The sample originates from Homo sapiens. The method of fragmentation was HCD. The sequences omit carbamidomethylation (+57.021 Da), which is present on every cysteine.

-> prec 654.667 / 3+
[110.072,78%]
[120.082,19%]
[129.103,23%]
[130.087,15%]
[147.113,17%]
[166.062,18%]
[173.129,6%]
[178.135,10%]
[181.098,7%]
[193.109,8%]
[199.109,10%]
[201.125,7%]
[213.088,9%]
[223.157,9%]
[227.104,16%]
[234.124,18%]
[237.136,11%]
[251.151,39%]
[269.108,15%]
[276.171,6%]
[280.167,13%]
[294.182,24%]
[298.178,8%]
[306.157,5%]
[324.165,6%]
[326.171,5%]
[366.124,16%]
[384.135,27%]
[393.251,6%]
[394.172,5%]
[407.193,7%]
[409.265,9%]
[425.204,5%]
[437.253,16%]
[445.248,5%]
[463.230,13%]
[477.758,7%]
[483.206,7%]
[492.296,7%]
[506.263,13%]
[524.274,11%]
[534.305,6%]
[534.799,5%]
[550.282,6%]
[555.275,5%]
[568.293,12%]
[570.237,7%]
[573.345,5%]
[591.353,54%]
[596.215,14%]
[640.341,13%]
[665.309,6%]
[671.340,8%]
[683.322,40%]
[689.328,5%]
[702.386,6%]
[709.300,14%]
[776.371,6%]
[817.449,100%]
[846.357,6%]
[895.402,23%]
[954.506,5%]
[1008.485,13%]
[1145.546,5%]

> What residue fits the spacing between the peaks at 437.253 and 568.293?
The difference is 131.040, which corresponds to methionine (M), residue mass 131.040.

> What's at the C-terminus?
K, lysine.

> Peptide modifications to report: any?
Modifications to report: none.

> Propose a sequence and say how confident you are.
1. LSVHMDPDIHPEPTVFK	secure

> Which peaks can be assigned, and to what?
y1 +K	147.113
y2 +F	294.182
y3 +V	393.251
y5 +PT	591.353
y7 +PE	817.449
y8 +H	954.506
y8 2+	477.758
y9 2+ +I	534.305
y11 2+ +PD	640.341
b2 +LS	201.125
b4 +VH	437.253
b5 +M	568.293
b6 +D	683.322
b8 +PD	895.402
b9 +I	1008.485
b10 +H	1145.546
y1-H2O	129.103
y1-NH3	130.087
y2-H2O	276.171
y5-H2O	573.345
y6-H2O	702.386
b5-H2O	550.282
b6-H2O	665.309
b14-H2O 2+	776.371
a2	173.129
internal-PT-H2O	181.098
internal-PT	199.109
internal-DP	213.088
internal-IH-CO	223.157
internal-PE	227.104
internal-VH	237.136
internal-IH	251.151
internal-HM	269.108
internal-PTV-H2O	280.167
internal-PTV	298.178
internal-PDI	326.171
internal-HMD	384.135
internal-PEPT	425.204
internal-PTVF	445.248
internal-PDIH	463.230
internal-VHMD	483.206
internal-PEPTV	524.274
internal-PEPTVF	671.340
internal-PDIHPE	689.328
imm H	110.072
imm F	120.082

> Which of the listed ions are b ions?
b2, b4, b5, b6, b8, b9 and b10.

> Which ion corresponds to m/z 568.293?
m/z 568.293 is labelled b5, which refers to the first 5 residues (LSVHM), charge 1+.

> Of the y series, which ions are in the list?
y1, y2, y3, y5, y7, y8, y9 and y11.